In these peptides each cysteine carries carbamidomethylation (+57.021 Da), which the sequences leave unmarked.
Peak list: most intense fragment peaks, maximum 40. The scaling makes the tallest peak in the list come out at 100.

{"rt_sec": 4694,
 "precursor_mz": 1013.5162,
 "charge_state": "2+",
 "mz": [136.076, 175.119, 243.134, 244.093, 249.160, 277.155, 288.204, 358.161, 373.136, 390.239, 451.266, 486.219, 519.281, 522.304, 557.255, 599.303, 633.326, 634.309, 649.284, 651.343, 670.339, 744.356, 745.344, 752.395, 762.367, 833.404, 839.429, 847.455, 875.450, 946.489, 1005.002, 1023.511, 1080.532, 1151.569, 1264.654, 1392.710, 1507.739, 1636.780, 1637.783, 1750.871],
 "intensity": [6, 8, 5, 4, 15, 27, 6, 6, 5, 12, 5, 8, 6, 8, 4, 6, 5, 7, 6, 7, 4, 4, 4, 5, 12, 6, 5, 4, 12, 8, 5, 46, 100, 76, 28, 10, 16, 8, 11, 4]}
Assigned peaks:
175.12: y1
288.20: y2
451.27: y3
522.30: y4
651.34: y5
752.40: y6
839.43: y7
1023.51: y9
1080.53: y10
1151.57: y11
1264.65: y12
1392.71: y13
1507.74: y14
1636.78: y15
277.16: b2
390.24: b3
519.28: b4
634.31: b5
762.37: b6
875.45: b7
946.49: b8
744.36: b6-H2O
745.34: b6-NH3
249.16: a2
847.46: a7
1005.00: p-NH3^2+
243.13: int(LE)
244.09: int(DQ)
358.16: int(LED)
373.14: int(EDQ)
486.22: int(LEDQ)
136.08: imm. Y
1637.78: y15 isotope
Rank 1: YLLEDQLAGPSSTEAYIR
Probability: 90%
Modifications: none
Elemental formula: C90H140N22O31
Calculated monoisotopic mass: 2025.0055 Da
Bond coverage: 15 of 17
Species: Homo sapiens
Neutral mass: 2025.018 Da

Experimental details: Sample from Homo sapiens. Fragmentation by HCD.